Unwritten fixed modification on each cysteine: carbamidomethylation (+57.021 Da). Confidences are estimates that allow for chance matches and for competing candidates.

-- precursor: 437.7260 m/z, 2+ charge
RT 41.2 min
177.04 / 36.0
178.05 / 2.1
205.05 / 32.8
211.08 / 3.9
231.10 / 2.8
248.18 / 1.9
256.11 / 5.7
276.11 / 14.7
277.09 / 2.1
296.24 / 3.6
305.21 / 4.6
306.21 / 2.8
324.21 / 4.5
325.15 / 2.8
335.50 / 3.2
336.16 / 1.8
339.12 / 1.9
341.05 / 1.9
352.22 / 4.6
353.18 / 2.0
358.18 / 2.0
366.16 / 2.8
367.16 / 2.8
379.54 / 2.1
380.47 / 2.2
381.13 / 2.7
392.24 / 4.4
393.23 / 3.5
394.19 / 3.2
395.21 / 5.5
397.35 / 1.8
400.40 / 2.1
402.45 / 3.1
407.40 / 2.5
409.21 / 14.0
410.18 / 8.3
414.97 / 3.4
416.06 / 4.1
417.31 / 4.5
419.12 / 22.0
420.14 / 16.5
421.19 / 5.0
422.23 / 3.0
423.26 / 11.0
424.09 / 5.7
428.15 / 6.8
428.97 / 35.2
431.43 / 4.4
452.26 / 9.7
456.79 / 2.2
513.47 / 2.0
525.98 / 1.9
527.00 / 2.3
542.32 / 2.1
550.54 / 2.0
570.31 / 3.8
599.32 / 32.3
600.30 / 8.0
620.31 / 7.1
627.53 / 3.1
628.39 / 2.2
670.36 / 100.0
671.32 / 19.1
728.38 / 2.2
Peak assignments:
305.21  y3 +GTK
452.26  y4 +F
599.32  y5 +F
670.36  y6 +A
409.21  y7 2+ +F
205.05  b2 +GF
276.11  b3 +A
423.26  b4 +F
570.31  b5 +F
728.38  b7 +GT
231.10  y2-NH3
177.04  a2
395.21  a4
542.32  a5
428.97  precursor-H2O 2+
600.30  y5 iso1
671.32  y6 iso1
Sequence: GFAFFGTK (99%)
PTMs: none; Chemical formula: C44H59N9O10; Calculated mass: 873.4385 Da; Matched intensity: 64%; Cleavages seen: 6 of 7; Observed mass: 873.437 Da; Peptide ends: one end was not made by the enzyme; Stretches of unproven order: G6-T7

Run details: How were the spectra acquired? On Orbitrap Fusion ETD, using CID. Low-resolution MS/MS; allow 0.5 m/z on fragment masses. Source: synthetic peptides.